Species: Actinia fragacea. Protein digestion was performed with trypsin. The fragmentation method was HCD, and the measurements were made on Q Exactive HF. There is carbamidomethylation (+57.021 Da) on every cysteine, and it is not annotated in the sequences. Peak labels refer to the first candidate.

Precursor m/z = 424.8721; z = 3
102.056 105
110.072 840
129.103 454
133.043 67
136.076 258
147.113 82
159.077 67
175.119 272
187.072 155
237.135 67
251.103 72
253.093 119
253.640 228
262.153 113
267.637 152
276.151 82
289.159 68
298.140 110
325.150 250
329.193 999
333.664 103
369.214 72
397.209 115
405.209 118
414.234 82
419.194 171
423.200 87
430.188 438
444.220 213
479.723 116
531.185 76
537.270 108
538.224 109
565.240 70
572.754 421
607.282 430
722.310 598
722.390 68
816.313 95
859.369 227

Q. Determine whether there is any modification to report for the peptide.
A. Nope.

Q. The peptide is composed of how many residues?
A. It contains 11 residues.

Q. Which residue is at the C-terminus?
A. R (arginine).

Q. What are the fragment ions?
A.
* 175.119 = y(1)+
* 329.193 = y(3)+
* 444.220 = y(4)+
* 607.282 = y(5)+
* 722.310 = y(6)+
* 859.369 = y(7)+
* 430.188 = y(7)++
* 479.723 = y(8)++
* 572.754 = y(10)++
* 414.234 = b(4)+
* 276.151 = b(5)++
* 333.664 = b(6)++
* 298.140 = b(3)-NH3+
* 397.209 = b(4)-NH3+
* 267.637 = b(5)-NH3++
* 325.150 = b(6)-NH3++
* 419.194 = precursor-NH3+++
* 159.077 = internal GE-CO
* 187.072 = internal GE
* 237.135 = internal VH
* 253.093 = internal HD
* 423.200 = internal GEVH
* 531.185 = internal HDYD
* 102.056 = imm(E)
* 110.072 = imm(H)
* 136.076 = imm(Y)

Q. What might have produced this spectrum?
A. KGEVHDYDGPR
Certainty: 99%

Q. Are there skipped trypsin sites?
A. 1: after K1.